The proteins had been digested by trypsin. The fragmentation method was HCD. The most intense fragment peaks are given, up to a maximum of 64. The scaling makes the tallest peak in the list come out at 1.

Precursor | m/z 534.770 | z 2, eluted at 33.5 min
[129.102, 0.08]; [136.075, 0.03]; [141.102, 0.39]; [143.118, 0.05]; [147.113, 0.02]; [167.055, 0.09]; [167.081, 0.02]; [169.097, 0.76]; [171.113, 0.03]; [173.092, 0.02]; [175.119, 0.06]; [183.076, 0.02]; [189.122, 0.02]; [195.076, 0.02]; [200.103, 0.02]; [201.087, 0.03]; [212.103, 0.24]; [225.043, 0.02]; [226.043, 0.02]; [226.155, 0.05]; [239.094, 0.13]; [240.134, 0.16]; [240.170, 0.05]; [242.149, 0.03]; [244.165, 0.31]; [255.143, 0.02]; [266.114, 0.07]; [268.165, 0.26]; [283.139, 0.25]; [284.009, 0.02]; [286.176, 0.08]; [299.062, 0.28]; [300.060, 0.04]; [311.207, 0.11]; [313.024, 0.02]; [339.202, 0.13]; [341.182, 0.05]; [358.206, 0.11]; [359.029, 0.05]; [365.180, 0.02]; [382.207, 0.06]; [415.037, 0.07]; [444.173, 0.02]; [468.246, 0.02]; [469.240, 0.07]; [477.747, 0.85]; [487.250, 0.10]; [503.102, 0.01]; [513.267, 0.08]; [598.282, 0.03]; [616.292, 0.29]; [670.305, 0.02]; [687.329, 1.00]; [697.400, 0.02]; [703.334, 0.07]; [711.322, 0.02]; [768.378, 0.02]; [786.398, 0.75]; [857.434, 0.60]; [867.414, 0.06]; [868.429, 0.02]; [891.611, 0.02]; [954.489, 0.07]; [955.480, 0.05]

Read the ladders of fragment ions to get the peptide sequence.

Since the precursor at m/z 534.770 has charge 2+, its neutral mass is 1067.525 Da.

For the y series, read from the C-terminus and start from water plus a proton (19.018):
y1 147.113: +128.095 = K
y2 244.165: +97.052 = P
y3 358.206: +114.041 = N
y4 487.250: +129.044 = E
y5 616.292: +129.042 = E
y6 687.329: +71.037 = A
y7 786.398: +99.069 = V
y8 857.434: +71.036 = A
y9 954.489: +97.055 = P
Last y ion to whole peptide (MH+): 114.04 = tentatively N, or G + G

b series, read from the N-terminus, starting from a proton (1.007):
b2 212.103: +211.096 = a gap, perhaps N + P
b3 283.139: +71.036 = A
b4 382.207: +99.068 = V
b 711.322: +329.115 = a stretch of undetermined residues
Last b ion to MH+ minus water: 339.20 = a stretch of undetermined residues

Result: [114.04 Da]PAVAEENPK, incomplete where a mass is shown.

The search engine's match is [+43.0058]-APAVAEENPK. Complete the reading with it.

114.04 = [+43.0058]-A (calculated 114.043)
Its calculated mass is 1067.525 Da, and the precursor gives 1067.525.

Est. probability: 0.99
Ion assignments:
m/z 129.102: y1-H2O
m/z 141.102: internal PA-CO
m/z 143.118: internal AV-CO
m/z 147.113: y1
m/z 169.097: internal PA
m/z 171.113: internal AV
m/z 173.092: internal AE-CO
m/z 183.076: internal AE-H2O
m/z 201.087: internal AE
m/z 212.103: b2
m/z 226.155: y2-H2O
m/z 242.149: internal AVA
m/z 244.165: y2
m/z 255.143: a3
m/z 268.165: internal PAV
m/z 283.139: b3
m/z 339.202: internal PAVA
m/z 341.182: y3-NH3
m/z 358.206: y3
m/z 382.207: b4
m/z 444.173: internal AEEN
m/z 468.246: internal PAVAE
m/z 469.240: y4-H2O
m/z 477.747: y9^2+
m/z 487.250: y4
m/z 598.282: y5-H2O
m/z 616.292: y5
m/z 670.305: y6-NH3
m/z 687.329: y6
m/z 711.322: b7
m/z 786.398: y7
m/z 857.434: y8
m/z 954.489: y9